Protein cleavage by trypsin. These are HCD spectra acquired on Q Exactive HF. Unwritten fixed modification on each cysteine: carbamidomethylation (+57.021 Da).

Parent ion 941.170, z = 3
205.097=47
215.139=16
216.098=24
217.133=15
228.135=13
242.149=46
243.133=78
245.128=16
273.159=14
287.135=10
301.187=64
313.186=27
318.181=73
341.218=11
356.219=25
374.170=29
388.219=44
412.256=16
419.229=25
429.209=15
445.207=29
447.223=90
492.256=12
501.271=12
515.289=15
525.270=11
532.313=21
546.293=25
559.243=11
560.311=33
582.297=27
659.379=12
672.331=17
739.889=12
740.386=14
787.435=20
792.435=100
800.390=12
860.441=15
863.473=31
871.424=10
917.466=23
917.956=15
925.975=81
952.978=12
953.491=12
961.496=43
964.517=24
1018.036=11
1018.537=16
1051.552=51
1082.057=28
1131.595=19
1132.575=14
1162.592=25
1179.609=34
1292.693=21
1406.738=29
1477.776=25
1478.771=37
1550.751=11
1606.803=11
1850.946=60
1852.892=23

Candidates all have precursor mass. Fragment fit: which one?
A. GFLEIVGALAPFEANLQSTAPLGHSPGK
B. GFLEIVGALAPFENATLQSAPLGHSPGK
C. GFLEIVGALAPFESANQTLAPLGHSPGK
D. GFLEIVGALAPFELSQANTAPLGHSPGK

Result: A, GFLEIVGALAPFEANLQSTAPLGHSPGK.

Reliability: very strong, 99%
Identified fragments: 301.19 is y3 | 388.22 is y4 | 582.30 is y6 | 792.44 is y8 | 863.47 is y9 | 964.52 is y10 | 1051.55 is y11 | 1179.61 is y12 | 1292.69 is y13 | 1406.74 is y14 | 1477.78 is y15 | 1606.80 is y16 | 1850.95 is y18 | 925.98 is y18^2 | 961.50 is y19^2 | 1018.04 is y20^2 | 1082.06 is y22^2 | 1131.60 is y23^2 | 205.10 is b2 | 318.18 is b3 | 447.22 is b4 | 560.31 is b5 | 659.38 is b6 | 787.44 is b8 | 1162.59 is y12-NH3 | 917.47 is y18-NH3^2 | 952.98 is y19-NH3^2 | 429.21 is b4-H2O | 419.23 is a4 | 532.31 is a5 | 215.14 is int LE-CO | 216.10 is int QS | 217.13 is int PF-CO | 228.14 is int NL | 242.15 is int LQ | 243.13 is int LE | 245.13 is int PF | 313.19 is int GALA | 341.22 is int IVGA | 356.22 is int LEI | 374.17 is int PFE | 445.21 is int APFE | 492.26 is int PLGHS | 672.33 is int PFEANL | 1018.54 is y20^2+i | 1478.77 is y15+i